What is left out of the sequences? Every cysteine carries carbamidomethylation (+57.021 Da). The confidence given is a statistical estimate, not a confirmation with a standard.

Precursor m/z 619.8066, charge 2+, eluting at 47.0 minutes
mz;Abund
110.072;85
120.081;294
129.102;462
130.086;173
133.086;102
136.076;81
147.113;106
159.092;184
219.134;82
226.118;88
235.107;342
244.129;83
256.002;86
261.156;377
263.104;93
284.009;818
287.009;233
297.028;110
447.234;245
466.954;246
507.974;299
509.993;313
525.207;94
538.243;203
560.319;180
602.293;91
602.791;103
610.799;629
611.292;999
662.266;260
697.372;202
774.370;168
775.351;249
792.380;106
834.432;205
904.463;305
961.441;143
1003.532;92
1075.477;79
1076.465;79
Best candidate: QEFHHLWNK (confidence 99%)
Precursor error: -0.5 ppm | Matched intensity: 61% | From protein: Calpain-3 (CAPN3, P20807) | Location: 715-723 | Taxon: Homo sapiens | Observed mass: 1237.599 Da
Fragment annotation: 110.07 [imm H] | 120.08 [imm F] | 129.10 [y1-H2O] | 130.09 [y1-NH3] | 147.11 [y1] | 159.09 [imm W] | 244.13 [y2-NH3] | 261.16 [y2] | 447.23 [y3] | 525.21 [b4-NH3] | 538.24 [b8-NH3^2] | 560.32 [y4] | 610.80 [parent-H2O^2] | 611.29 [parent-NH3^2] | 662.27 [b5-NH3] | 697.37 [y5] | 774.37 [b6-H2O] | 775.35 [b6-NH3] | 792.38 [b6] | 834.43 [y6] | 961.44 [b7-NH3] | 1075.48 [b8-NH3]

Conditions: The sample under study is from Homo sapiens. MS2 fragmentation method: HCD.